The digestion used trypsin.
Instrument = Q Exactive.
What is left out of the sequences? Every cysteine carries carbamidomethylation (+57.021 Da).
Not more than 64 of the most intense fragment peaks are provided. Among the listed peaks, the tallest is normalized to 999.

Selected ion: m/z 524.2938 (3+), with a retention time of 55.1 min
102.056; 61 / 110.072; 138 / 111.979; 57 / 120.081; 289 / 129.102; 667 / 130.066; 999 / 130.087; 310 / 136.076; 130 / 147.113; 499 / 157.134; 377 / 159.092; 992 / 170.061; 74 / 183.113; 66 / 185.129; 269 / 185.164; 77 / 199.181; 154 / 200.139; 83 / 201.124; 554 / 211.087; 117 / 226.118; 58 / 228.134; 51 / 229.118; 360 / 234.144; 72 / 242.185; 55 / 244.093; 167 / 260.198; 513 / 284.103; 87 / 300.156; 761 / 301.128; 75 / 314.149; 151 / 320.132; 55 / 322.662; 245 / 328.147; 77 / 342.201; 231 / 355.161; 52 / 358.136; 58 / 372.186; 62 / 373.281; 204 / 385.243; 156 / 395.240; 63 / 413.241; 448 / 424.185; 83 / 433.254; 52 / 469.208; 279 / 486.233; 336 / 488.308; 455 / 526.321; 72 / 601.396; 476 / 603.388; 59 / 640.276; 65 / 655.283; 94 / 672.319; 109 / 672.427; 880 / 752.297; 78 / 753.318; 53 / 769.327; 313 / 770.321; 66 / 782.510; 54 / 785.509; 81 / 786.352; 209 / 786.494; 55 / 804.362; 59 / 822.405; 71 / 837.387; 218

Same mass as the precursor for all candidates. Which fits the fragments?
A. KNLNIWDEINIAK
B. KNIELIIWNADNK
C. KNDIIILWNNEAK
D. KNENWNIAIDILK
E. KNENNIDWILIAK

Choose D, KNENWNIAIDILK.

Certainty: 0.99
Labelled peaks: 147.11 (y1), 260.20 (y2), 373.28 (y3), 488.31 (y4), 601.40 (y5), 672.43 (y6), 785.51 (y7), 372.19 (b3), 486.23 (b4), 672.32 (b5), 786.35 (b6), 129.10 (y1-H2O), 130.09 (y1-NH3), 242.19 (y2-H2O), 226.12 (b2-NH3), 355.16 (b3-NH3), 469.21 (b4-NH3), 655.28 (b5-NH3), 328.15 (b5-NH3^2), 769.33 (b6-NH3), 157.13 (internal-IA-CO), 185.13 (internal-IA), 200.14 (internal-NI-CO), 201.12 (internal-ID-CO), 228.13 (internal-NI), 229.12 (internal-ID), 244.09 (internal-NE), 300.16 (internal-AID), 301.13 (internal-NW), 342.20 (internal-IDI), 358.14 (internal-NEN), 413.24 (internal-IAID), 102.06 (E immonium), 159.09 (W immonium)